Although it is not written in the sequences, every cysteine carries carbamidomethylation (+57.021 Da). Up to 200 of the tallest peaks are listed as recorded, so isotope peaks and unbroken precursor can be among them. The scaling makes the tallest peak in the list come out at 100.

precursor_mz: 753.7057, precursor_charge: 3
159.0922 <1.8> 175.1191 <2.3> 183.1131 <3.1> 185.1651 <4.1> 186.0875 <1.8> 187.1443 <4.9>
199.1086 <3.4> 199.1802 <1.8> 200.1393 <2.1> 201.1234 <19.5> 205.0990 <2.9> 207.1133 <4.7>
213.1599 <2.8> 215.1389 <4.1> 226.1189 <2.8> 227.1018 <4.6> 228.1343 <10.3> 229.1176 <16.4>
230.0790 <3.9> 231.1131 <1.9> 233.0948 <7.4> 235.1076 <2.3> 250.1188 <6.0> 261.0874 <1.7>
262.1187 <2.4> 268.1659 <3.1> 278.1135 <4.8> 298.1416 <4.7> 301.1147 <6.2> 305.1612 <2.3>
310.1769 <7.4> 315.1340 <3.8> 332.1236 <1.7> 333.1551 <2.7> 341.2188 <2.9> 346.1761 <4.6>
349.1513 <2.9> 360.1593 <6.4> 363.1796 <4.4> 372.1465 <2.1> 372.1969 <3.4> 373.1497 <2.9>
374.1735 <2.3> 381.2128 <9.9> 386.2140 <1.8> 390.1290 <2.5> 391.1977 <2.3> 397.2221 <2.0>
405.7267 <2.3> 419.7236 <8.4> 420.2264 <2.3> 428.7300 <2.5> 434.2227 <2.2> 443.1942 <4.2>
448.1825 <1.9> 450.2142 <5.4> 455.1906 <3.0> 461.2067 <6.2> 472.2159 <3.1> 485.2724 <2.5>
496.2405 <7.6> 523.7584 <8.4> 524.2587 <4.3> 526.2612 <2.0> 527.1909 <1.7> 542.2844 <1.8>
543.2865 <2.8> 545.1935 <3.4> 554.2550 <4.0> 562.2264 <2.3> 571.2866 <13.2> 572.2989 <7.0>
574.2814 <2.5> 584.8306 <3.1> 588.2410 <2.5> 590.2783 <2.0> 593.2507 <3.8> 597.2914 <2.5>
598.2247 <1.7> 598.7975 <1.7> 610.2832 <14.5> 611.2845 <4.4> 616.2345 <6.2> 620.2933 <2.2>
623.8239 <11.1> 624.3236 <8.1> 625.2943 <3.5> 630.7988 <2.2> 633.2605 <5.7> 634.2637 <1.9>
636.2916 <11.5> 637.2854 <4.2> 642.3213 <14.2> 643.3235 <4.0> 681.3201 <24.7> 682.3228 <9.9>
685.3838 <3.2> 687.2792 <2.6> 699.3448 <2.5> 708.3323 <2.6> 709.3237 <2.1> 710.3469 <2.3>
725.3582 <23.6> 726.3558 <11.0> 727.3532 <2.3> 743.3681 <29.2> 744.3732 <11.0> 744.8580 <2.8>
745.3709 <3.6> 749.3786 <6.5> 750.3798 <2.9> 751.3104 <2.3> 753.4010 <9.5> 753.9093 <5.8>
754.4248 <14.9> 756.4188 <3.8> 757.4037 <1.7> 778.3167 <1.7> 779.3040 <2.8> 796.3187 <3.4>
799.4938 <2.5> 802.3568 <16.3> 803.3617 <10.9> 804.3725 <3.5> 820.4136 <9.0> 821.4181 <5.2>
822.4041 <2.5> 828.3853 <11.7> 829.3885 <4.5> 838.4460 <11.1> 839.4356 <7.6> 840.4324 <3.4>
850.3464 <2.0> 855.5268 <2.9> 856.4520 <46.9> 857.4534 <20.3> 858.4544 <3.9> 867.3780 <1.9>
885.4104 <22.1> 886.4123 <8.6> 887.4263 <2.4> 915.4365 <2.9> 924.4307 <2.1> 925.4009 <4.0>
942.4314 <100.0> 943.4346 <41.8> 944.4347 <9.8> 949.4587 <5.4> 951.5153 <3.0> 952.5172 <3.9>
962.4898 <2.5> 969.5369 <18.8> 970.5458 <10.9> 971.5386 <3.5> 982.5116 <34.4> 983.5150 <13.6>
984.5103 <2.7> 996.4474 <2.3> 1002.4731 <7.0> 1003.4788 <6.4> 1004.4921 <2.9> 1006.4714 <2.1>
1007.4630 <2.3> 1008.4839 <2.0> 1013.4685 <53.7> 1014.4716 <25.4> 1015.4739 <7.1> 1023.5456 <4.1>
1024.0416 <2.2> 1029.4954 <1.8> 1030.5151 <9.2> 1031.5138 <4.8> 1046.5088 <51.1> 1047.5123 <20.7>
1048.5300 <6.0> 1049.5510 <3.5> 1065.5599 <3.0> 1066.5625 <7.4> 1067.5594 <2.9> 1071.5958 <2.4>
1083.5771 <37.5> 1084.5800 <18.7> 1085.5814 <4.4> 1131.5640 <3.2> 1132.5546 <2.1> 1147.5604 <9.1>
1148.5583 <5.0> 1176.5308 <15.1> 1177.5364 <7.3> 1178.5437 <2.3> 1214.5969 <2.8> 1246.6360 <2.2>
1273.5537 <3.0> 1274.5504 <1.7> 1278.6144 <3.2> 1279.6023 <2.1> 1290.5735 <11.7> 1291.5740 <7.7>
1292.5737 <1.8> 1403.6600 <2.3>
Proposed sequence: KNDNVATILNYAGGFANDAYK
Match confidence: secure
Molecular formula: C100H151N27O33 | Intensity explained: 59% | Bond coverage: 16 of 20 | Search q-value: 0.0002 | Precursor neutral mass: 2258.095 Da | Residues whose order the peaks leave open: K1-N4, Y20-K21
Matched peaks:
int. AN	186.09
int. TI-CO	187.14
int. LN-CO	200.14
int. GF	205.10
int. YA-CO	207.11
int. TI	215.14
b2-NH3	226.12
int. LN	228.13
int. ND	230.08
int. YA	235.11
int. NY-CO	250.12
int. GGF	262.12
int. NY	278.11
int. AND	301.11
y2	310.18
int. FAN	333.16
int. ILN	341.22
int. NYA	349.15
b7-H2O(2+)	363.18
y3	381.21
int. LNY	391.20
b8-H2O(2+)	419.72
b8-H2O(2+) M+1	420.23
b8(2+)	428.73
int. FAND	448.18
b4-NH3	455.19
b4	472.22
b9(2+)	485.27
y4	496.24
a5	543.29
b5-NH3	554.26
b5	571.29
y5-NH3	593.25
y5	610.28
y5 M+1	611.28
b11(2+)	623.82
b11(2+) M+1	624.32
b6-NH3	625.29
b6	642.32
b6 M+1	643.32
y6	681.32
y6 M+1	682.32
b7-H2O	725.36
b7-H2O M+1	726.36
b7-H2O M+2	727.35
b7	743.37
b7 M+1	744.37
b7 M+2	745.37
y7	828.39
y7 M+1	829.39
b8-H2O	838.45
b8	856.45
b8 M+1	857.45
b8 M+2	858.45
y8	885.41
y8 M+1	886.41
y9-NH3	925.40
y9	942.43
y9 M+1	943.43
y9 M+2	944.43
b9-NH3	952.52
b9	969.54
b9 M+1	970.55
y10-NH3	996.45
y10	1013.47
y10 M+1	1014.47
y10 M+2	1015.47
b10-H2O	1065.56
b10-NH3	1066.56
b10-NH3 M+1	1067.56
b10	1083.58
b10 M+1	1084.58
b10 M+2	1085.58
y11	1176.53
y11 M+1	1177.54
y11 M+2	1178.54
b11	1246.64
y12-NH3	1273.55
y12-NH3 M+1	1274.55
y12	1290.57
y12 M+1	1291.57
y12 M+2	1292.57
y13	1403.66
Probably mixed in: DLMTPEALWAM(ox)GR [z=2] - y1 175.12, b2 229.12, b3 360.16, y4 450.21, b4 461.21, y5 636.29, y6 749.38, y7 820.41, y8 949.46, y9 1046.51, y10 1147.56

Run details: The analysed material came from Segatella baroniae B14. The sample: strain: B14; material: cells; medium: M2-B. Enzyme: trypsin. Acquired on Q Exactive HF with HCD.